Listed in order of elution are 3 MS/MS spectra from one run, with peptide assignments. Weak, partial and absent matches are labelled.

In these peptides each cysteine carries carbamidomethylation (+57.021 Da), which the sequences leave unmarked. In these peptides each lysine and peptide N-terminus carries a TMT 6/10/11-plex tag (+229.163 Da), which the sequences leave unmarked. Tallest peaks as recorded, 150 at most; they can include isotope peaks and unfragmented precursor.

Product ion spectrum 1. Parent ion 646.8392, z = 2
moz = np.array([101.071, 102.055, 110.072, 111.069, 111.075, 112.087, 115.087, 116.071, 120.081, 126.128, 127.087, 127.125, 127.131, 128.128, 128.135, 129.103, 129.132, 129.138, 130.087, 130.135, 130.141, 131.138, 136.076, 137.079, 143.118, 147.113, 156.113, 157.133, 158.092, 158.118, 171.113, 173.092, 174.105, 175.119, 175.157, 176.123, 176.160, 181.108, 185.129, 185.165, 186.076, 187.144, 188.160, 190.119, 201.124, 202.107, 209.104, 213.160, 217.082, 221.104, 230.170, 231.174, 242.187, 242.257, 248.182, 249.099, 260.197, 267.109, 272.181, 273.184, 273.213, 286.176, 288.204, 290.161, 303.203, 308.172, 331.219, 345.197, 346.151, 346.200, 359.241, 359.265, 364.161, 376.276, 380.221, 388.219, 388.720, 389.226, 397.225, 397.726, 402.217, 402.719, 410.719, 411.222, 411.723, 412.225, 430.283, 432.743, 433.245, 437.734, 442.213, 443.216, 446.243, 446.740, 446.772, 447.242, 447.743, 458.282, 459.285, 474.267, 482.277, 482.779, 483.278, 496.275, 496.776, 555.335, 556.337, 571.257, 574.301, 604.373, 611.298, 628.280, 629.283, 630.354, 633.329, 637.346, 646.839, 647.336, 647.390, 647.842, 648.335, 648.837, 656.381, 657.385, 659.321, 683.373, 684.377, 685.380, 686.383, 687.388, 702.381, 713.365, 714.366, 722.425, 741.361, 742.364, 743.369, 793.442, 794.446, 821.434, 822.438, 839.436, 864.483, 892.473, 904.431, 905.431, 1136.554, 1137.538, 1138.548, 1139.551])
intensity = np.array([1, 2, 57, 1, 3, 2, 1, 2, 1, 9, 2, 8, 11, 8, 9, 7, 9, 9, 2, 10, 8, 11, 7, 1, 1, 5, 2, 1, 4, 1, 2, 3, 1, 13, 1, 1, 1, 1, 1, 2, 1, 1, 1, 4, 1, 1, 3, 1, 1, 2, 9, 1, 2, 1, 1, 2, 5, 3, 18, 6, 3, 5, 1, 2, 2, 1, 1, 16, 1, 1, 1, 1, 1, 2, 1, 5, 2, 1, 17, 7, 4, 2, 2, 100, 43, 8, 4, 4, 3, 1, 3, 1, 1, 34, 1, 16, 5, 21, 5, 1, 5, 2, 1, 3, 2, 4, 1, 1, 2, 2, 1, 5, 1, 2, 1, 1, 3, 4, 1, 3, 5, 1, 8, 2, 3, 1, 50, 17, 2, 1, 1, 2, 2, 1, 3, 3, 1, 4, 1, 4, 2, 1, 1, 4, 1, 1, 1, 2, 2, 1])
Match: DD[Dehydrated]EGLYTLR (40%)
Matched peaks:
175.119  y1+
288.204  y2+
722.425  y6+
345.197  b1+
442.213  b2+
571.257  b3+
628.280  b4+
741.361  b5+
904.431  b6+
158.092  y1-NH3+
713.365  a5+
646.839  precursor++
102.055  immonium E
112.087  immonium R-NH3
136.076  immonium Y
230.170  intact tag
126.128  reporter
127.125  reporter
127.131  reporter
128.128  reporter
128.135  reporter
129.132  reporter
129.138  reporter
130.135  reporter
130.141  reporter
131.138  reporter
137.079  immonium Y isotope
176.123  y1+ isotope
231.174  intact tag isotope
346.200  b1+ isotope
443.216  b2+ isotope
629.283  b4+ isotope
647.336  precursor++ isotope
647.842  precursor++ 2nd isotope
742.364  b5+ isotope
743.369  b5+ 2nd isotope

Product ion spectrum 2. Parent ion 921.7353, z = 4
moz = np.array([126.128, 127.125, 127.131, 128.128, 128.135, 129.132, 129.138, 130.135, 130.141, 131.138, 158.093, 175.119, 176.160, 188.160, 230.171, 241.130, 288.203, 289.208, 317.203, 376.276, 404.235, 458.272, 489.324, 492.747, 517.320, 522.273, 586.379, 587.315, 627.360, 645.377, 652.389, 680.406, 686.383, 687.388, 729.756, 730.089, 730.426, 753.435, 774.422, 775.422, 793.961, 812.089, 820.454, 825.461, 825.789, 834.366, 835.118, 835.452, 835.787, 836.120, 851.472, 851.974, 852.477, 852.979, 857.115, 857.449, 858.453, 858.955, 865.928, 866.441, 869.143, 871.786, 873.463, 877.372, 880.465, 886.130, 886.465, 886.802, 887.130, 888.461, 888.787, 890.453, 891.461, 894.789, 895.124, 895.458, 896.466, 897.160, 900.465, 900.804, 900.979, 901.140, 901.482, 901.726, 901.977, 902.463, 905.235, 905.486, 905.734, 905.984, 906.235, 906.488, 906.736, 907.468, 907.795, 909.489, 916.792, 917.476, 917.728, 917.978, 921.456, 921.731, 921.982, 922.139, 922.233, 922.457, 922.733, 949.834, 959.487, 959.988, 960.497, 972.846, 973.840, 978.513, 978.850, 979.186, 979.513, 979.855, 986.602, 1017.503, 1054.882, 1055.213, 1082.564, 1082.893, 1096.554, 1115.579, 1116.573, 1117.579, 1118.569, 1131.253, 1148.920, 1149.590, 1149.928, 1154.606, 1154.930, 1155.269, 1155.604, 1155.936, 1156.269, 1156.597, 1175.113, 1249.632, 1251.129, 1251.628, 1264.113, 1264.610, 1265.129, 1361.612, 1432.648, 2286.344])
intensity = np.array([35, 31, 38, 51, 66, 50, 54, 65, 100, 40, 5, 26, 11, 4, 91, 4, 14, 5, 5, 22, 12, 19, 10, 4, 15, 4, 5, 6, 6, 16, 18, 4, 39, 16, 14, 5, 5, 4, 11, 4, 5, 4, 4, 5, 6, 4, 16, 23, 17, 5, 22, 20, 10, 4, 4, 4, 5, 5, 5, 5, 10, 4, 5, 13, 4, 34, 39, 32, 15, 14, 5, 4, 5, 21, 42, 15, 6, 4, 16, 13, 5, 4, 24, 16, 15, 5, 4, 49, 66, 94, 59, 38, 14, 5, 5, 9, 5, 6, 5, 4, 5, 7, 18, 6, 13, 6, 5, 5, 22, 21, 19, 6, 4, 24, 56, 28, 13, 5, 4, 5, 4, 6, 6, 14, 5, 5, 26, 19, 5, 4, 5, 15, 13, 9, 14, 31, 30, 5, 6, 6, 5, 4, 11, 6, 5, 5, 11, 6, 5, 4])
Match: SSLQENLDLKDKQASEENTDVETVM[Oxidation]R isolated at M+1 (98%)
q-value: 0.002
Stretches of unproven order: L9-K10, K12-Q13, S15-E16, E17-D20, V21-E22, T23-M25
Matched peaks:
175.119  y1+
522.273  y4+
894.789  y19+++
317.203  b1+
404.235  b2+
517.320  b3+
645.377  b4+
774.422  b5+
888.461  b6+
1116.573  b8+
793.961  b10++
851.472  b11++
729.756  b13+++
753.435  b14+++
825.461  b16+++
978.513  b20+++
158.093  y1-NH3+
458.272  y4-CH4SO+
587.315  y5-CH4SO+
686.383  y6-CH4SO+
902.463  y8-CH4SO+
1361.612  y12-CH4SO+
1432.648  y13-CH4SO+
627.360  b4-H2O+
489.324  a3+
905.486  precursor-CH4SO++++
586.379  DLK internal
230.171  intact tag
126.128  reporter
127.125  reporter
127.131  reporter
128.128  reporter
128.135  reporter
129.132  reporter
129.138  reporter
130.135  reporter
130.141  reporter
131.138  reporter
687.388  y6-CH4SO+ isotope
730.089  b13+++ isotope
730.426  b13+++ 2nd isotope
775.422  b5+ isotope
825.789  b16+++ isotope
851.974  b11++ isotope
852.477  b11++ 2nd isotope
852.979  b11++ 3rd isotope
895.124  y19+++ isotope
895.458  y19+++ 2nd isotope
905.734  precursor-CH4SO++++ isotope
905.984  precursor-CH4SO++++ 2nd isotope
906.235  precursor-CH4SO++++ 3rd isotope
978.850  b20+++ isotope
979.186  b20+++ 2nd isotope
979.513  b20+++ 3rd isotope
1117.579  b8+ isotope

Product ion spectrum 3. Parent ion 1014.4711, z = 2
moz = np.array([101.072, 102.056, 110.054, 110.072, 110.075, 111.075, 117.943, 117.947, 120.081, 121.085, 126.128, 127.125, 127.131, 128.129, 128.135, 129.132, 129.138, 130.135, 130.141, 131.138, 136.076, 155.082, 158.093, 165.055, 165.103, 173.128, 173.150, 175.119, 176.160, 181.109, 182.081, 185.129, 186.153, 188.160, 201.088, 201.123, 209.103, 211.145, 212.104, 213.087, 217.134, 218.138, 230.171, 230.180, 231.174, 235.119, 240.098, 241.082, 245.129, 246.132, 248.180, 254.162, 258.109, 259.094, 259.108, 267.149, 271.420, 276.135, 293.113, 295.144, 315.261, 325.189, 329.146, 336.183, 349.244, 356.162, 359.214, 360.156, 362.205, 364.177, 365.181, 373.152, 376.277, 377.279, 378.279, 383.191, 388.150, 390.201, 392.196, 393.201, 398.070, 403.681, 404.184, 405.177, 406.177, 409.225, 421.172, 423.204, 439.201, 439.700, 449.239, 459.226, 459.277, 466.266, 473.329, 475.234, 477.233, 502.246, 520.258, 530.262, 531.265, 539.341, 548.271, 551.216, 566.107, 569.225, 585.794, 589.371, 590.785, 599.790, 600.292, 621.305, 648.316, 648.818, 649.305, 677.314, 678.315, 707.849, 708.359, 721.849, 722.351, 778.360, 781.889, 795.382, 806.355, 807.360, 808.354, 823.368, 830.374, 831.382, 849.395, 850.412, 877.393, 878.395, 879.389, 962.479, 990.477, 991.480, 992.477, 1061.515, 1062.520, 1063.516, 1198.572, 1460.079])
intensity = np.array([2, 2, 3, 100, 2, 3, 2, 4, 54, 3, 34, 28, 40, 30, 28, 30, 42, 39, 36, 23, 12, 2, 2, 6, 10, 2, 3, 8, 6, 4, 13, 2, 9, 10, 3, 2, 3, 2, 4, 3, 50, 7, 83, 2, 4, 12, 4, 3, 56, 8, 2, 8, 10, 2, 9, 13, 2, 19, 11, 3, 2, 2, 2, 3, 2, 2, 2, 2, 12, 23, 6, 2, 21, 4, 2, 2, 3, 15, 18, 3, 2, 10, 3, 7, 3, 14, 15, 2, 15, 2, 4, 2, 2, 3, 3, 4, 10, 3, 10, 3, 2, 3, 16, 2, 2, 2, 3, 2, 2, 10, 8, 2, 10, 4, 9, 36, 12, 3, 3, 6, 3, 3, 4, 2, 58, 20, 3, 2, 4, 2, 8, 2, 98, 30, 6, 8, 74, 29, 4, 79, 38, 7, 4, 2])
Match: CSAEEALAHPFFQEY (99%)
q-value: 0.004
Specificity: one end was not made by the enzyme
Stretches of unproven order: Q13-E14
Matched peaks:
182.081  y1+
830.374  y6+
390.201  b1+
477.233  b2+
548.271  b3+
677.314  b4+
806.355  b5+
877.393  b6+
990.477  b7+
1061.515  b8+
1198.572  b9+
599.790  b9++
648.316  b10++
721.849  b11++
795.382  b12++
293.113  y2-H2O+
421.172  y3-H2O+
569.225  y4-NH3+
459.226  b2-H2O+
530.262  b3-H2O+
590.785  b9-H2O++
850.412  b13-H2O++
362.205  a1+
449.239  a2+
778.360  a5+
849.395  a6+
962.479  a7+
181.109  AH-CO internal
185.129  AL internal
201.088  AE internal
209.103  AH internal
217.134  PF-CO internal
235.119  HP internal
240.098  QE-H2O internal
241.082  EE-H2O internal
245.129  PF internal
258.109  QE internal
259.094  EE internal
267.149  FF-CO internal
276.135  FQ internal
295.144  FF internal
392.196  PFF internal
405.177  FQE internal
423.204  FFQ internal
520.258  PFFQ internal
101.072  immonium Q
102.056  immonium E
110.072  immonium H
120.081  immonium F
136.076  immonium Y
230.171  intact tag
126.128  reporter
127.125  reporter
127.131  reporter
128.129  reporter
128.135  reporter
129.132  reporter
129.138  reporter
130.135  reporter
130.141  reporter
131.138  reporter
111.075  immonium H isotope
121.085  immonium F isotope
218.138  PF-CO internal isotope
231.174  intact tag isotope
246.132  PF internal isotope
393.201  PFF internal isotope
406.177  FQE internal isotope
600.292  b9++ isotope
648.818  b10++ isotope
678.315  b4+ isotope
722.351  b11++ isotope
807.360  b5+ isotope
831.382  y6+ isotope
878.395  b6+ isotope
991.480  b7+ isotope
992.477  b7+ 2nd isotope
1062.520  b8+ isotope
1063.516  b8+ 2nd isotope

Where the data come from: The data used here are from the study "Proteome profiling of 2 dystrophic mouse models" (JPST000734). Species sampled: Mus musculus. Recorded for this sample: strain: C57BL/6 background; material: tibialis anterior muscle; health: mixed: healthy and Duchenne muscular dystrophy models; time: 80 weeks of age; multiplexed genotypes: wild type, mdx, mdx52 (3 mice each); fraction: IEF fraction 31. Protease: trypsin. Acquired on Q Exactive with HCD.